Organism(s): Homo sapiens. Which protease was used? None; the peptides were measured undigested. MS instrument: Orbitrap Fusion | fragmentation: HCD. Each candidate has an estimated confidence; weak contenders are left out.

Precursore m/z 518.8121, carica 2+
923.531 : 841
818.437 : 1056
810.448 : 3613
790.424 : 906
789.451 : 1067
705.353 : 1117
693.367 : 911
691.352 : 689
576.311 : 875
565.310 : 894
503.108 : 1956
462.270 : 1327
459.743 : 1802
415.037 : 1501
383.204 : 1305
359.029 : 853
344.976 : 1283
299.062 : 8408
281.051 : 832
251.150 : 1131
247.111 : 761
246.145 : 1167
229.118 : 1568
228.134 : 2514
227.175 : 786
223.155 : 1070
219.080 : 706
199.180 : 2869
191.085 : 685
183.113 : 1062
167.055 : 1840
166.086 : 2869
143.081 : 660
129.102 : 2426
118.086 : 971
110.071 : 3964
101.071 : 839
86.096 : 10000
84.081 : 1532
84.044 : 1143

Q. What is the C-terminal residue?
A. That is valine (V).

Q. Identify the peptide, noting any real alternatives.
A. ILGEKLHQV (confidence 99%)

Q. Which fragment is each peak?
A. 86.096 (L/I immonium), 110.071 (H immonium), 810.448 (y7), 199.180 (a2), 228.134 (y2-H2O), 229.118 (y2-NH3), 84.081 (K-NH3 immonium), 462.270 (y8++), 383.204 (y3), 246.145 (y2), 84.044 (E-H2O immonium), 118.086 (y1), 923.531 (y8), 101.071 (Q immonium), 227.175 (b2)

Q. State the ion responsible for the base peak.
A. m/z 86.096 is assigned as L/I immonium, that is, the immonium ion of leucine or isoleucine.